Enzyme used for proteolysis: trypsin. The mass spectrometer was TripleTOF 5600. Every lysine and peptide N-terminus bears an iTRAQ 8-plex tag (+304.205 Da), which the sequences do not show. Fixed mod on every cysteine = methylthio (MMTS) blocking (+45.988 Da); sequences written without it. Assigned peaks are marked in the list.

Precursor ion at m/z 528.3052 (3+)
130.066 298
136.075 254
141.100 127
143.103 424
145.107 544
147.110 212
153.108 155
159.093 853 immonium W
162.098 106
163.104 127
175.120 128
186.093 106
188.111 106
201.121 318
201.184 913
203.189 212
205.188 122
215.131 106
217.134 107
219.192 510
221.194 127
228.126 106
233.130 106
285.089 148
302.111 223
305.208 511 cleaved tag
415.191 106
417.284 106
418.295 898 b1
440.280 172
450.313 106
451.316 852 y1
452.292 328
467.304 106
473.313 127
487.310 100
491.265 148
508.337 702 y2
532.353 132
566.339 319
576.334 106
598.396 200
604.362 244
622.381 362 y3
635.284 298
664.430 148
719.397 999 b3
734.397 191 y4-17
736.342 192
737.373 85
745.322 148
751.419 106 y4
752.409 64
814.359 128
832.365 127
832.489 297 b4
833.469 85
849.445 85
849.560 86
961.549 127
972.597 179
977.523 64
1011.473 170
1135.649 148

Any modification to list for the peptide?
None.

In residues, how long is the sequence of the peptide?
Residues: 8.

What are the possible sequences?
LWDLENGK
Confidence in the match: confident

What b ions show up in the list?
b1, b3 and b4.

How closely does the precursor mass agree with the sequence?
Error -2.4 ppm vs. calculated m/z 528.3065.